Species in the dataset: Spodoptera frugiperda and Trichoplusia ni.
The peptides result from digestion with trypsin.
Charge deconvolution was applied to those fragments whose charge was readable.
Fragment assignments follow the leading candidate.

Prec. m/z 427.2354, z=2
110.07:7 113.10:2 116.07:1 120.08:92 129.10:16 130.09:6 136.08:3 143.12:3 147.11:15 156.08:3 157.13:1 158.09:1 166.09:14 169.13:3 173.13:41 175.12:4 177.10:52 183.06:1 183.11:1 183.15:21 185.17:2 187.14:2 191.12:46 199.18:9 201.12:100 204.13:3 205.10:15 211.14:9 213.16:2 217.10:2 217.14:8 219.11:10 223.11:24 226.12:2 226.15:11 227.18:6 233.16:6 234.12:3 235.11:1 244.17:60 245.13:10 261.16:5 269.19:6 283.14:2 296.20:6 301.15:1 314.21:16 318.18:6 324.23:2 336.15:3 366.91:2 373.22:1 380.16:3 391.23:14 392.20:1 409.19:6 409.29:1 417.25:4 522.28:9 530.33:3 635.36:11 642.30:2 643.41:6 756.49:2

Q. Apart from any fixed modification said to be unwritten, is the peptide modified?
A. None.

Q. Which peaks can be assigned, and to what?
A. 147.11 [y1], 244.17 [y2], 391.23 [y3], 522.28 [y4], 635.36 [y5], 219.11 [b2], 129.10 [y1-H2O], 130.09 [y1-NH3], 226.15 [y2-H2O], 373.22 [y3-H2O], 191.12 [a2], 392.20 [int(FIM)], 120.08 [Imm-F]

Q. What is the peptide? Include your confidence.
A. AFIMFPK
ID confidence: almost certain, 98%
Runners-up: nothing close